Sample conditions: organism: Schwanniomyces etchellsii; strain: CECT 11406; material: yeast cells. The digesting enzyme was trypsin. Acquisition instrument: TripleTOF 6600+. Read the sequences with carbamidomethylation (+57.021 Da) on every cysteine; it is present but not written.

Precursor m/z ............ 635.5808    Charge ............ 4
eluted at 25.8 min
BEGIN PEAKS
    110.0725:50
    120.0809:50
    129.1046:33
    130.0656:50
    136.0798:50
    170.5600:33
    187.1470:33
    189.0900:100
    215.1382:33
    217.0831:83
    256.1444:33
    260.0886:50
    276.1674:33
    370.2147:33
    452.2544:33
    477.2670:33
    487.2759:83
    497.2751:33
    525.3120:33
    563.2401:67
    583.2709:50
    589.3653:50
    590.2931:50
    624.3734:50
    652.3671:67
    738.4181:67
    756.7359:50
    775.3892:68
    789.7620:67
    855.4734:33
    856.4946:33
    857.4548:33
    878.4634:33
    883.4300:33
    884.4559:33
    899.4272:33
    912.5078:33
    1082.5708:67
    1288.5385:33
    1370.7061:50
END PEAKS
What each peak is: {"y2 +TR": 276.1674, "y5 +GDD": 563.2401, "y7 +VL": 775.3892, "b4": 452.2544, "b6 +LS": 652.3671, "b9++ +PGF": 477.2670, "b10 +E": 1082.5708, "y11-H2O++": 590.2931, "immonium H": 110.0725, "immonium F": 120.0809}
Match: KVSHLSPGFEIFGEHVVLGDDTR (90%)
Modifications: none | Molecular formula: C114H175N31O35 | Precursor error: +2.9 ppm | Residues whose order the peaks leave open: K1-H4, L5-S6, P7-F9, I11-V16, V17-L18, G19-D21, T22-R23